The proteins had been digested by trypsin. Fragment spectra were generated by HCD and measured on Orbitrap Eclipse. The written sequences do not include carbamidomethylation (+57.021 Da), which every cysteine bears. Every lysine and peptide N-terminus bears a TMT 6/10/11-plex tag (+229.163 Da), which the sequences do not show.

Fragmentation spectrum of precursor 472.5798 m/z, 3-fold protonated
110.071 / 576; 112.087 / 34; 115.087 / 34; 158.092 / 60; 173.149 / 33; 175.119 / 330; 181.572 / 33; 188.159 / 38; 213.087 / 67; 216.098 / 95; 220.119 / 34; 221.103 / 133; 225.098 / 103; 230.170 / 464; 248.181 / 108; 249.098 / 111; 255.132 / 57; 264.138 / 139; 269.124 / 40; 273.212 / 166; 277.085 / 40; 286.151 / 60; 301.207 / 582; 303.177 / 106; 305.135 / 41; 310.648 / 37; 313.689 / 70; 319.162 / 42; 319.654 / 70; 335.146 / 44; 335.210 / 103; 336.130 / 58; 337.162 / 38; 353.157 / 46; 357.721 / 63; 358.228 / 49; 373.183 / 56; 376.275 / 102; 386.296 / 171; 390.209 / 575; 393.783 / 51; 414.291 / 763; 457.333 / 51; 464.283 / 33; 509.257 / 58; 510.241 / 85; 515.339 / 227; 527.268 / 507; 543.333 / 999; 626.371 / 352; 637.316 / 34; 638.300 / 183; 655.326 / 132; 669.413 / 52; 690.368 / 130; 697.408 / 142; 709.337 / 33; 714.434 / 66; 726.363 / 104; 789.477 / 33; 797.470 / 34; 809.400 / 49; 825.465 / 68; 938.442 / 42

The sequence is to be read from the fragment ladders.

The precursor ion at m/z 472.5798 carries charge 3+, so its neutral mass is 1414.718 Da.

y series | from C-terminus | start H2O + H+ (19.018):
y1 175.119: +156.101 = R
y2 303.177: +128.058 = Q
y3 390.209: +87.032 = S
y4 527.268: +137.059 = H
y5 655.326: +128.058 = Q
y6 726.363: +71.037 = A
Subtracting the last y ion from MH+: 689.36 = a gap, left open

b ladder as read from the N-terminus, with a proton (1.007) as the base:
b1 301.207: +300.200 = A with the terminal +229.16
b2 414.291: +113.084 = L/I
b3 543.333: +129.042 = E
b4 690.368: +147.035 = M(+15.99)

Spectrum assigned to ALEM(+15.99)AQHSQR (calc. 1414.719 Da). Note that the steps do not separate L from I.

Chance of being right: 0.99
Ion assignments:
110.071	immonium H
112.087	immonium R-NH3
158.092	y1-NH3
175.119	y1
216.098	SQ internal
225.098	HS internal
230.170	intact tag
255.132	y4-H2O²⁺
264.138	y4²⁺
273.212	a1
277.085	EM(+15.99) internal
286.151	y2-NH3
301.207	b1
303.177	y2
319.162	y5-H2O²⁺
319.654	y5-NH3²⁺
335.146	QHS-H2O internal
337.162	AQH internal
353.157	QHS internal
373.183	y3-NH3
386.296	a2
390.209	y3
414.291	b2
509.257	y4-H2O
510.241	y4-NH3
515.339	a3
527.268	y4
543.333	b3
626.371	b4-CH4SO
637.316	y5-H2O
638.300	y5-NH3
655.326	y5
690.368	b4
697.408	b5-CH4SO
709.337	y6-NH3
726.363	y6
809.400	y7-CH4SO
825.465	b6-CH4SO
938.442	y8-CH4SO